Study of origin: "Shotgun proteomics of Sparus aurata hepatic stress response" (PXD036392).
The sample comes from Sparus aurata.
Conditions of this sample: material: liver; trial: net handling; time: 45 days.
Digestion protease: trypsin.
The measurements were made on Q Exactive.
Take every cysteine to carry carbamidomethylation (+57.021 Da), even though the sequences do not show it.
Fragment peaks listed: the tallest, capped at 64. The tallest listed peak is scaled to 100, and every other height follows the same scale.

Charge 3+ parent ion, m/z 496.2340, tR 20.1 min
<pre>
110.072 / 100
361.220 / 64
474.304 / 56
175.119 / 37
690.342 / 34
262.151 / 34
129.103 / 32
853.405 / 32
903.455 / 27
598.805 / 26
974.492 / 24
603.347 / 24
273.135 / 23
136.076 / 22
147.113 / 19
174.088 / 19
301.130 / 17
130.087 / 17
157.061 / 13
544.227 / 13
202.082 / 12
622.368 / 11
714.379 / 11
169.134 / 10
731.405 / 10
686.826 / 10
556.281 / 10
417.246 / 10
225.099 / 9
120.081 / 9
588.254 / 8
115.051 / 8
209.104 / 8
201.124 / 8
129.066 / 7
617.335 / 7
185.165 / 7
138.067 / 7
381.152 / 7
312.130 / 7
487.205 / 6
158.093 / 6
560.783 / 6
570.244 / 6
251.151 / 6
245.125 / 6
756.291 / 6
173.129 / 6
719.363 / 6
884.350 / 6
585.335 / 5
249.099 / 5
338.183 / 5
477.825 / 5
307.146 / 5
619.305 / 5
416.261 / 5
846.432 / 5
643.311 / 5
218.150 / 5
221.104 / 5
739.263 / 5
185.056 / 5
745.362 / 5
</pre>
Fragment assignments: 110.072 Imm-H; 129.066 internal-AG; 158.093 y1-NH3; 174.088 a2; 175.119 y1; 185.056 b2-NH3; 202.082 b2; 209.104 internal-HA; 225.099 internal-SH; 245.125 y2-NH3; 262.151 y2; 312.130 b7-H2O++; 361.220 y3; 381.152 internal-HAGD; 474.304 y4; 556.281 y10++; 585.335 y5-H2O; 603.347 y5; 643.311 y12++; 686.826 y13++; 714.379 y6-NH3; 731.405 y6; 739.263 b8-NH3; 756.291 b8; 846.432 y7; 884.350 b9; 903.455 y8; 974.492 y9
Leading candidate: NSSSHAGDQELVSR - confident
PTMs: none
Calculated mass: 1485.6808 Da
Matched intensity: 56%
Cleavages seen: 12 of 13
Source protein: Eukaryotic translation elongation factor 1 delta a (guanine nucleotide exchange protein) (eef1da, A0A671VHR0)
Position in protein: 281-294
Taxon: Sparus aurata
Order taken from the database: none